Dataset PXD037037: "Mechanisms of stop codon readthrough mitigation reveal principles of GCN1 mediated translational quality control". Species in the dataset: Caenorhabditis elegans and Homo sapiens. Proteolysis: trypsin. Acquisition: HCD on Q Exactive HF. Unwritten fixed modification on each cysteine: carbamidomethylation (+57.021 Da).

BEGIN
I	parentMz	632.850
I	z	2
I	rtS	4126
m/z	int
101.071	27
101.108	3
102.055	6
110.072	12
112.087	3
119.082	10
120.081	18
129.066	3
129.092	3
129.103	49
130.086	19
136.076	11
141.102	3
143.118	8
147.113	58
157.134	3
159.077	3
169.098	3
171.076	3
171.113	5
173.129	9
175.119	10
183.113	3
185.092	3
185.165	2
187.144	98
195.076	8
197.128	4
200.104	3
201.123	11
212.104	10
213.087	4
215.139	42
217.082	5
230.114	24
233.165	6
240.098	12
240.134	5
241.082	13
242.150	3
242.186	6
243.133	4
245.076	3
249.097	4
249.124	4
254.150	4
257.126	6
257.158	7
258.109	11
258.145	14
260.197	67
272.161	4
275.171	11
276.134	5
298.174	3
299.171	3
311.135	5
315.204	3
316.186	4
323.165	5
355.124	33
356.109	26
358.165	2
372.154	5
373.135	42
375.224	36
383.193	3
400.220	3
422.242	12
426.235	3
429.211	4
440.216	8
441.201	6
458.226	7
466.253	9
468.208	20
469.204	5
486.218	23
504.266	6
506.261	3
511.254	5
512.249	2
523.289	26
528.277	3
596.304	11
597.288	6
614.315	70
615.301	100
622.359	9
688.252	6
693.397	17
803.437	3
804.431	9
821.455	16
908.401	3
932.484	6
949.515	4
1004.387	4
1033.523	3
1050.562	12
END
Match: TLTQQAVTFQK, probability 0.99
Mods: none
Molecular formula: C56H93N15O18
Calculated mass: 1263.6823 Da
Explained intensity: 39%
Cleavages seen: 9 of 10
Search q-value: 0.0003
Protein match: Clustered mitochondria protein homolog (clu-1, P34466)
Location: 1165-1175
Species: Caenorhabditis elegans
Precursor neutral mass: 1263.685 Da
Annotation:
101.071	Imm-Q
101.108	Imm-K
120.081	Imm-F
129.103	y(1)-H2O
130.086	y(1)-NH3
147.113	y(1)
187.144	a(2)
197.128	b(2)-H2O
215.139	b(2)
254.150	int. AVT-H2O
258.145	y(2)-NH3
272.161	int. AVT
275.171	y(2)
298.174	b(3)-H2O
299.171	int. QAV
316.186	b(3)
400.220	int. QAVT
422.242	y(3)
426.235	b(4)-H2O
429.211	int. TQQA
466.253	y(8)-H2O++
506.261	y(4)-NH3
523.289	y(4)
622.359	y(5)
693.397	y(6)
803.437	y(7)-H2O
804.431	y(7)-NH3
821.455	y(7)
932.484	y(8)-NH3
949.515	y(8)
1033.523	y(9)-NH3
1050.562	y(9)